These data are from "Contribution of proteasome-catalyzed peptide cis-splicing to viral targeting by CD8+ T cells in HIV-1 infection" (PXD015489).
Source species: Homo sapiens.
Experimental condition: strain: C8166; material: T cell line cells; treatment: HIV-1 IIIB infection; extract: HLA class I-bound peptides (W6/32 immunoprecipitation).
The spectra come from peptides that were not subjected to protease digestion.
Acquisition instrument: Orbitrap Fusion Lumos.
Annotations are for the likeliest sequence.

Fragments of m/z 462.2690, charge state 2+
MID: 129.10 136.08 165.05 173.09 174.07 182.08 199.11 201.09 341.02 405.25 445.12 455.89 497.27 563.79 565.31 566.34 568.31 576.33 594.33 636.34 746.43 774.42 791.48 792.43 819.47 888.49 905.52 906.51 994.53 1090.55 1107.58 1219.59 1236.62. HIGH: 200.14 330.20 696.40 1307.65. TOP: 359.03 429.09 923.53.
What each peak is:
330.20 → y3
568.31 → y5
696.40 → y6
405.25 → y7²⁺
594.33 → b5
792.43 → b7
791.48 → y7-H2O
576.33 → b5-H2O
774.42 → b7-H2O
200.14 → a2
566.34 → a5
923.53 → p
Candidate sequences:
1. NLKTHPTL (prob. 0.99)
Modified residues: none | Calculated monoisotopic mass: 922.5236 Da | Share of listed intensity explained: 31% | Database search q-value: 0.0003 | Organism: Homo sapiens | Precursor neutral mass: 922.523 Da | Order not shown by the fragments: T4-H5, P6-T7